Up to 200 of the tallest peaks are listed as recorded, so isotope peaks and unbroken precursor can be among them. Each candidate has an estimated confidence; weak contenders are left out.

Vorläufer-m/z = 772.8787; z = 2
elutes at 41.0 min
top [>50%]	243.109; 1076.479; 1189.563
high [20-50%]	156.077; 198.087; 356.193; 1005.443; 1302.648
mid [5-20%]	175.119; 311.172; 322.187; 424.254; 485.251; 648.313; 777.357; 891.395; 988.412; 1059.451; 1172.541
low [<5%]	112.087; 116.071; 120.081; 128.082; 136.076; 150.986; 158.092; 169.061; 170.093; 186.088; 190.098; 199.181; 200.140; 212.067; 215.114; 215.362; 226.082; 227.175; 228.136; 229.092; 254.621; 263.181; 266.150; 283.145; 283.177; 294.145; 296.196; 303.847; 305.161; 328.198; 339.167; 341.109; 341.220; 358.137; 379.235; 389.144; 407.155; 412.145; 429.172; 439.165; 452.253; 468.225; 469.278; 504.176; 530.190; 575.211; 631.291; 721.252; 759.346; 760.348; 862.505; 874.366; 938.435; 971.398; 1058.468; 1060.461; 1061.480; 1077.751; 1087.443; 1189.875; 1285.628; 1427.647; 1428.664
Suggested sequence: [Carbamidomethyl]-ANLLANNEYYFR, 65% / other, 35%
Assigned peaks: 112.09: immonium R-NH3; 120.08: immonium F; 136.08: immonium Y; 158.09: y1-NH3; 175.12: y1; 186.09: int AN; 199.18: int LL-CO; 200.14: int NL-CO; 215.11: a2; 226.08: b2-NH3; 227.18: int LL; 228.14: int NL; 229.09: int NN; 243.11: b2; 305.16: y2-NH3; 322.19: y2; 328.20: a3; 339.17: b3-NH3; 341.22: int NLL; 356.19: b3; 358.14: int NNE; 389.14: int NEY-H2O; 407.16: int NEY; 429.17: int ANNE; 452.25: b4-NH3; 468.23: y3-NH3; 469.28: b4; 485.25: y3; 631.29: y4-NH3; 648.31: y4; 759.35: y5-H2O; 760.35: y5-H2O M+1; 777.36: y5; 874.37: y6-NH3; 891.40: y6; 988.41: y7-NH3; 1005.44: y7; 1058.47: y8-H2O; 1059.45: y8-NH3; 1060.46: y8-NH3 M+1; 1076.48: y8; 1172.54: y9-NH3; 1189.56: y9; 1285.63: y10-NH3; 1302.65: y10

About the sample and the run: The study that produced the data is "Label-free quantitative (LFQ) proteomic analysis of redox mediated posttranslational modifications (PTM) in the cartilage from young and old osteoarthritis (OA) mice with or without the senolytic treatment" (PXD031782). Source organism: Mus musculus. Sample conditions: strain: C57BL/6; material: knee joint cartilage; health: osteoarthritis (anterior cruciate ligament transection). The protein sample was treated with trypsin for digestion. The mass spectrometer was Q Exactive HF.